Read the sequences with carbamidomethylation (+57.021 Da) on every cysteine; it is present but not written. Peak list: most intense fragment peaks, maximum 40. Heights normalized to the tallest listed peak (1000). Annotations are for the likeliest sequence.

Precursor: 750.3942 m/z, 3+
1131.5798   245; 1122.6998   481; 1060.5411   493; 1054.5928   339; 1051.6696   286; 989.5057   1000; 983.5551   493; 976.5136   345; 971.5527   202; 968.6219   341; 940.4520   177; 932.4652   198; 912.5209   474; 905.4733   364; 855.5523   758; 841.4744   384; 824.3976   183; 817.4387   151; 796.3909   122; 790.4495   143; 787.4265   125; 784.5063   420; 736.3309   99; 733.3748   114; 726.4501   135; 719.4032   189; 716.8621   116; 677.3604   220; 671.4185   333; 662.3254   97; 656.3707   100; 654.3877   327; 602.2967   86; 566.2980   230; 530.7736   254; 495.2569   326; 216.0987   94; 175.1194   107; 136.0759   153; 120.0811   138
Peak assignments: 175.1194 y1 +R | 677.3604 y5 | 790.4495 y6 +I | 905.4733 y7 +D | 976.5136 y8 +A | 716.8621 y14 2+ | 654.3877 b6 | 989.5057 b9 +YDG | 495.2569 b9 2+ | 1060.5411 b10 +A | 530.7736 b10 2+ | 1131.5798 b11 +A | 566.2980 b11 2+ | 726.4501 y6-CH4SO | 841.4744 y7-CH4SO | 912.5209 y8-CH4SO | 983.5551 y9-CH4SO | 1054.5928 y10-CH4SO | 136.0759 imm(Y)
Best hit: TRPVSLYDGAAAAADIM(ox)EILR
Probability correct: 99%
Calculated monoisotopic mass: 2248.1522 Da | Error: +3.8 ppm | Bonds covered: 10 of 20 | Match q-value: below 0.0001 | Protein: RNA recognition motif-containing protein (BN1205_032080, B9QGP7) | Organism: Toxoplasma gondii | Precursor neutral mass: 2248.161 Da

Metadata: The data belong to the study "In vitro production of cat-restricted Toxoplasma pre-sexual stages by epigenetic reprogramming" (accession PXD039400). Species listed for the study: Homo sapiens and Toxoplasma gondii RH. Sample conditions: strain: RH AP2XII-1 mAID / AP2XI-2 mAID; material: infected human foreskin fibroblast cells; genotype: AP2XII-1 and AP2XI-2 conditional double knockdown (auxin-inducible degron); treatment: indole-3-acetic acid (AP2 depletion); time: 48 h; medium: DMEM with 10% fetal bovine serum. Proteins were cut into peptides with trypsin. Instrument: Q Exactive HF.